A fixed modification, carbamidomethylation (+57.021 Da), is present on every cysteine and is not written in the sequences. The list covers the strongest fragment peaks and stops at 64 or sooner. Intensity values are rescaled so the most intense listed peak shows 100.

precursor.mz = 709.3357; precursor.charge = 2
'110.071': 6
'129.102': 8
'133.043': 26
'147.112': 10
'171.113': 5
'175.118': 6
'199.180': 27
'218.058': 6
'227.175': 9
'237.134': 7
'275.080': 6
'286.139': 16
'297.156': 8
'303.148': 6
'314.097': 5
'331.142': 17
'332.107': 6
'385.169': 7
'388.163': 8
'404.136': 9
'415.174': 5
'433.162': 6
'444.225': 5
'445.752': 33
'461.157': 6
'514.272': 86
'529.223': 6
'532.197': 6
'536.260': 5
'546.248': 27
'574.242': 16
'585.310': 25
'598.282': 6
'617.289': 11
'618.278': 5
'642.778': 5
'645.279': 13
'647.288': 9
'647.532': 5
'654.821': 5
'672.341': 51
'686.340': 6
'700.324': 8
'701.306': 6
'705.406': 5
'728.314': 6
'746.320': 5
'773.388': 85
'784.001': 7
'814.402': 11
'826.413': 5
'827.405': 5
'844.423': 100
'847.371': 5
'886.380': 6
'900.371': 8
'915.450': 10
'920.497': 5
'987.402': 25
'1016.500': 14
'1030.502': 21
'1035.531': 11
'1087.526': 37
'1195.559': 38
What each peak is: 844.423 (y9), 514.272 (y5), 773.388 (y8), 672.341 (y7), 1087.526 (y11), 546.248 (a5), 133.043 (immonium C(cam)), 585.310 (y6), 1030.502 (y10), 331.142 (b3), 574.242 (b5), 645.279 (b6), 617.289 (a6), 404.136 (internal CGW), 388.163 (b4), 700.324 (precursor-H2O^2), 175.118 (y1), 218.058 (internal GC), 886.380 (b9-H2O), 728.314 (b7-H2O), 461.157 (internal GCGW), 275.080 (internal GCG), 303.148 (a3), 826.413 (y9-H2O), 827.405 (y9-NH3), 746.320 (b7), 171.113 (b2)
Top candidate: LGCGWATSAPGNAR - 99%
Formula: C59H92N20O19S
Monoisotopic mass: 1416.6568 Da
Precursor error: +0.0 ppm
Explained intensity: 63%
Backbone bonds with an ion: 9 of 13
Protein: Scavenger receptor cysteine-rich domain-containing protein DMBT1 (DMBT1, Q9UGM3)
Cleavage: one end was not made by the enzyme

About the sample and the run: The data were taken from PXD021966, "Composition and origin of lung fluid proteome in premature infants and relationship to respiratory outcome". Taxon: Homo sapiens. Sample details: material: tracheal aspirate; clinical group: intubated premature infant with lung injury. Proteins were cut into peptides with trypsin. Instrument: Q Exactive; fragmentation: HCD.